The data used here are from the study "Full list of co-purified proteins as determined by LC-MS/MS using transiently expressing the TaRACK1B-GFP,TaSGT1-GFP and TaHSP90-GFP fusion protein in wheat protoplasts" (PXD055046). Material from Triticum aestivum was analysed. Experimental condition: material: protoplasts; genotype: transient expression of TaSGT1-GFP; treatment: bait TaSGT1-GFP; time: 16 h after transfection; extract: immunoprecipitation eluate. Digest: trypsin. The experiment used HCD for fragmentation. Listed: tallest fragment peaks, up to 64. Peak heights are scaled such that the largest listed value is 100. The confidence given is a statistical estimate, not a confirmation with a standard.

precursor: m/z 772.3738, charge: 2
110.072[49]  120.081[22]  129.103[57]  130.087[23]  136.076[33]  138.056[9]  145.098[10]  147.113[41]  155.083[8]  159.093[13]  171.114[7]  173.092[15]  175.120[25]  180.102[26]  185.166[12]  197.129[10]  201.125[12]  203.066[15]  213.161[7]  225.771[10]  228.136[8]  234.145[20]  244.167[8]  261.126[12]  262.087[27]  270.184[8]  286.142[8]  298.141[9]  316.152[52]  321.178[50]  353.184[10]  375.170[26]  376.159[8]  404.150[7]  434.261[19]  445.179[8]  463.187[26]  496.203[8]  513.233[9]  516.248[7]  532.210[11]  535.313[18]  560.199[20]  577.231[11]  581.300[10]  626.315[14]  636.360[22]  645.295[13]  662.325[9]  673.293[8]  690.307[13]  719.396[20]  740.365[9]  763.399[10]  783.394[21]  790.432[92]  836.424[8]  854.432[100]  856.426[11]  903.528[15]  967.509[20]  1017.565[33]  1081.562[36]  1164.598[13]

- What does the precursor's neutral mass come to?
  1542.733 Da, calculated as (m/z − 1.00728) × 2.

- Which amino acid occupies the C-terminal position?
  K, lysine.

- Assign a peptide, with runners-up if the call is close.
  SDLM[+15.9949]NIAM[+15.9949]TTLSSK - very high, 99%

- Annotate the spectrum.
  129.103	y1-H2O+
130.087	y1-NH3+
147.113	y1+
201.125	internal LS
203.066	b2+
228.136	internal NI
234.145	y2+
261.126	internal LM[+15.9949]
262.087	internal M[+15.9949]N
298.141	b3-H2O+
316.152	b3+
321.178	y3+
375.170	internal LM[+15.9949]N
434.261	y4+
445.179	b4-H2O+
463.187	b4+
513.233	b5-CH4SO+
535.313	y5+
560.199	b5-NH3+
577.231	b5+
626.315	b6-CH4SO+
636.360	y6+
673.293	b6-NH3+
690.307	b6+
719.396	y7-CH4SO+
783.394	y7+
790.432	y8-CH4SO+
836.424	y8-H2O+
854.432	y8+
967.509	y9+
1017.565	y10-CH4SO+
1081.562	y10+
1164.598	y11-CH4SO+

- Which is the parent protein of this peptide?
  T-complex protein 1 subunit beta (CFC21_073021, A0A9R1HL64), residues 156 to 169; the same sequence is also encoded elsewhere (other genes: 6).